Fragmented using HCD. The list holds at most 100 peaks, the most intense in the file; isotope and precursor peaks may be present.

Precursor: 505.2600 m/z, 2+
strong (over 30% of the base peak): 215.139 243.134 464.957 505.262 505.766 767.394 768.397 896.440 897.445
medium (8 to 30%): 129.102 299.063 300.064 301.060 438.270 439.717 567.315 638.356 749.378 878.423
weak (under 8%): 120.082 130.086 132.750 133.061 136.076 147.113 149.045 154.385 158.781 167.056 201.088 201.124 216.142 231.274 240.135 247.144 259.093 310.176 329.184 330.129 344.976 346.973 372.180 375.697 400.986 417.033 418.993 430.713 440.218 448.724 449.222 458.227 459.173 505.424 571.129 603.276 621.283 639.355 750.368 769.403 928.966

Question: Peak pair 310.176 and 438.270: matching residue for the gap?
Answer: Peak-to-peak difference 128.094; matches lysine (K), residue mass 128.095.

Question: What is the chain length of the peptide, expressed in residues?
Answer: 8 amino acid residues.

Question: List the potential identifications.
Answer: IEEAEKYK - 90%

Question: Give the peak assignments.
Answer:
129.102 y1-H2O
130.086 y1-NH3
136.076 imm(Y)
147.113 y1
201.088 internal-EA
215.139 a2
216.142 a2 isotope
243.134 b2
259.093 internal-EE
310.176 y2
329.184 internal-AEK
330.129 internal-EEA
372.180 b3
438.270 y3
439.717 y7-H2O++
440.218 y7-H2O++ isotope
448.724 y7++
449.222 y7++ isotope
458.227 internal-EAEK
459.173 internal-EEAE
505.262 p++
505.766 p++ isotope
567.315 y4
638.356 y5
639.355 y5 isotope
749.378 y6-H2O
750.368 y6-NH3
767.394 y6
768.397 y6 isotope
769.403 y6 2nd isotope
878.423 y7-H2O
896.440 y7
897.445 y7 isotope

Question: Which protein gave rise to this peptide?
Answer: Microtubule-associated tumor suppressor 1 (MTUS1, Q9ULD2), residues 1023 to 1030; the same sequence is also encoded elsewhere (other genes: 1).

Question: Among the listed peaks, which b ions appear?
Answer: b2 and b3.